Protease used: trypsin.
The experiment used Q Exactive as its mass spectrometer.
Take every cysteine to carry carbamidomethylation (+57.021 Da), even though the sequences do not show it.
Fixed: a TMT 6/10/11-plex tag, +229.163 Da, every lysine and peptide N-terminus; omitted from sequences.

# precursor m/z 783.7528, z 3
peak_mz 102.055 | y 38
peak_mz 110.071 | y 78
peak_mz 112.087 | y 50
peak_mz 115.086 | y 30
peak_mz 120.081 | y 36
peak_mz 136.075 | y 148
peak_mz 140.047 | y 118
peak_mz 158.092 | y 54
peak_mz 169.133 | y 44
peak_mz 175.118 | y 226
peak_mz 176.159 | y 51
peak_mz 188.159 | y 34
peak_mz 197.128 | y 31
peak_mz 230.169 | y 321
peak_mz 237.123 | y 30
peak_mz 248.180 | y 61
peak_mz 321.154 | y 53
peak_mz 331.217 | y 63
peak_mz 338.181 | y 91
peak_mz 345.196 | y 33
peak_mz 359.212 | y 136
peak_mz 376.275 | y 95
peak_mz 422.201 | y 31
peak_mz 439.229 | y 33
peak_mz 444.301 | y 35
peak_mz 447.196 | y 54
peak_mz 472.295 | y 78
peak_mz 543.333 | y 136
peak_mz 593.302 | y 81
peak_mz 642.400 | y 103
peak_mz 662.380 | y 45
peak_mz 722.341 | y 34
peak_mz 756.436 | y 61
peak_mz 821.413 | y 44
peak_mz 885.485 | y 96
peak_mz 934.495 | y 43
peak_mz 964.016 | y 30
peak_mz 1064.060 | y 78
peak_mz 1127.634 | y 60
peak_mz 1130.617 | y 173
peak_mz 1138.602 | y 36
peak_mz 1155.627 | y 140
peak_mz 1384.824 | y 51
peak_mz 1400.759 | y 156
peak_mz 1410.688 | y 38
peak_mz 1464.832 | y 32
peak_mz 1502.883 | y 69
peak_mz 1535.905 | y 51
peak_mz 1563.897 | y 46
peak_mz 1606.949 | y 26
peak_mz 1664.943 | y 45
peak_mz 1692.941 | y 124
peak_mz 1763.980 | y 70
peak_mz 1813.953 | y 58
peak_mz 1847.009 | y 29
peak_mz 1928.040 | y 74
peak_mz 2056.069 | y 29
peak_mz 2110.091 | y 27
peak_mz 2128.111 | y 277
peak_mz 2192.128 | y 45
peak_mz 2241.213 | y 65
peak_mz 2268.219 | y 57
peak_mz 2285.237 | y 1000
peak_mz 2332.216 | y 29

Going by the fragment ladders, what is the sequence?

A neutral mass of 2348.237 Da follows from the precursor at m/z 783.7528 with charge 3+.

The y series goes from the C-terminus, and its starting value is water plus a proton (19.018):
y1 175.118: +156.100 = R
y2 338.181: +163.063 = Y
y3 439.229: +101.048 = T
Gap from the last y ion to MH+: 1910.01 = a gap, not read here

The b ions, taken from the N-terminus, build up from a proton (1.007):
b1 359.212: +358.205 = E with the terminal +229.16
b2 472.295: +113.083 = L/I
b3 543.333: +71.038 = A
b4 642.400: +99.067 = V
b5 756.436: +114.036 = N
b6 885.485: +129.049 = E
b8 1155.627: +270.142 = a gap (could be N + R, in either order)
b? 1464.832: +309.205 = a gap, not read here
b? 1563.897: +99.065 = V
b? 1692.941: +129.044 = E
b? 1763.980: +71.039 = A

The complement of y 439.229 lies 147.04 from b 1763.980: M(+15.99)

Sequence with mass gaps: ELAVNE[270.142 Da][309.205 Da]VEAM(ox)TYR. I and L are not distinguished.

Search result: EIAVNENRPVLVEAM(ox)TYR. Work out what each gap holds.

NR weighs 270.144, for the gap of 270.142.
PVL weighs 309.205, for the gap of 309.205.
The peptide's calculated mass is 2348.236 Da.

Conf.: almost certain
What each peak is: {"y1": 175.118, "y2": 338.181, "y3": 439.229, "b1": 359.212, "b2": 472.295, "b3": 543.333, "b4": 642.400, "b5": 756.436, "b6": 885.485, "b8": 1155.627, "b11": 1464.832, "b12": 1563.897, "b13": 1692.941, "b14": 1763.980, "y1-NH3": 158.092, "y2-NH3": 321.154, "y3-NH3": 422.201, "y5-CH4SO": 593.302, "y6-CH4SO": 722.341, "y7-CH4SO": 821.413, "y8-CH4SO": 934.495, "y10-CH4SO": 1130.617, "y12-CH4SO": 1400.759, "y16-CH4SO": 1813.953, "b8-NH3": 1138.602, "b15-CH4SO": 1847.009, "a1": 331.217, "a2": 444.301, "a8": 1127.634, "a12": 1535.905, "a13": 1664.943, "imm. E": 102.055, "imm. R-NH3": 112.087, "imm. Y": 136.075, "tag ion": 230.169}